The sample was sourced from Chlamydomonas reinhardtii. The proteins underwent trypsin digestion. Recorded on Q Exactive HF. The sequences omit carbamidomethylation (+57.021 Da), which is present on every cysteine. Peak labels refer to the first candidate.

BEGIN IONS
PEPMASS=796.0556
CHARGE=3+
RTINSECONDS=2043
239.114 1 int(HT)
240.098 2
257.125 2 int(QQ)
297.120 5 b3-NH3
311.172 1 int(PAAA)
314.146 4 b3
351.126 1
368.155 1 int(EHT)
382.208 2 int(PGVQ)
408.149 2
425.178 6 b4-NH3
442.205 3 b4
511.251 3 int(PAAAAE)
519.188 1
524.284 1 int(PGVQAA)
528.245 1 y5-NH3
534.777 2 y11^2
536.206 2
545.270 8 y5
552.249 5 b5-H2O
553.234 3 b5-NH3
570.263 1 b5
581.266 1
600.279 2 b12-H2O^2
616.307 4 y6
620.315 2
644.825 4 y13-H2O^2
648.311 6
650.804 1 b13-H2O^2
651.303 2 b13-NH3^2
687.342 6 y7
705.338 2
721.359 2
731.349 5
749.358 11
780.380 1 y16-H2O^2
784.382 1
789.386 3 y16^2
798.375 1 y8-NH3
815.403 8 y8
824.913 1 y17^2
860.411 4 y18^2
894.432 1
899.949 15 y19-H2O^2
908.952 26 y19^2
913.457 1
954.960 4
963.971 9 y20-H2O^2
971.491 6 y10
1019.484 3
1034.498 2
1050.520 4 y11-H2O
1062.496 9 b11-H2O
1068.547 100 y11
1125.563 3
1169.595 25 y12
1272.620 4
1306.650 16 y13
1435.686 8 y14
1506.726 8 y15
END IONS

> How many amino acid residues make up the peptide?
Residues: 24.

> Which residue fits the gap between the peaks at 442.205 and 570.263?
They sit 128.058 apart, and that matches glutamine (Q) (residue mass 128.059).

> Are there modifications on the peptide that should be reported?
Yes, specifically deamidation on N23.

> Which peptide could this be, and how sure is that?
- QGQQQPAAAAEHTPGVQAAPTGN(deam)R | fairly high, 90%

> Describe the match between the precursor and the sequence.
A theoretical m/z of 796.0547 puts the error at +1.2 ppm.